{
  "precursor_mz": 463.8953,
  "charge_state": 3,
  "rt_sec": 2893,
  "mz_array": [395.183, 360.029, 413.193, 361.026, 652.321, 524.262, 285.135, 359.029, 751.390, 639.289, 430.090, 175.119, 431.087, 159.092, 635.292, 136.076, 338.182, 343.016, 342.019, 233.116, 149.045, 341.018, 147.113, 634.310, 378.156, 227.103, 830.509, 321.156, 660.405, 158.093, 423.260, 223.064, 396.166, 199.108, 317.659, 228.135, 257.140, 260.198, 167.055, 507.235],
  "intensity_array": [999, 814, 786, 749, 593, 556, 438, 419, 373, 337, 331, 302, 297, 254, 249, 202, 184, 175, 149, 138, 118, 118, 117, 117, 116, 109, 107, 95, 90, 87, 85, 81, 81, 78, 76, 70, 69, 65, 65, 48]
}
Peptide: HFQPEVQWYR, 99%
Modified residues: none
Formula: C66H88N18O16
Monoisotopic mass: 1388.6626 Da
Precursor error: +1.1 ppm
Protein: Myomesin-1 (Myom1, Q62234)
Location: 416-425
Taxon: Mus musculus
Observed mass: 1388.664 Da
Annotation:
136.076	Y immonium
158.093	y1-NH3
159.092	W immonium
175.119	y1
199.108	internal PE-CO
227.103	internal PE
228.135	internal VQ
257.140	a2
285.135	b2
321.156	y2-NH3
338.182	y2
395.183	b3-H2O
396.166	b3-NH3
413.193	b3
507.235	y3-NH3
524.262	y3
634.310	y4-H2O
635.292	y4-NH3
639.289	b5
652.321	y4
751.390	y5

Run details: The analysed material came from Mus musculus. Sample conditions: material: soleus muscle fiber sarcoplasm, laser-microdissected; extract: tryptic digest. Digested with trypsin. Mass spectrometer used: Q Exactive.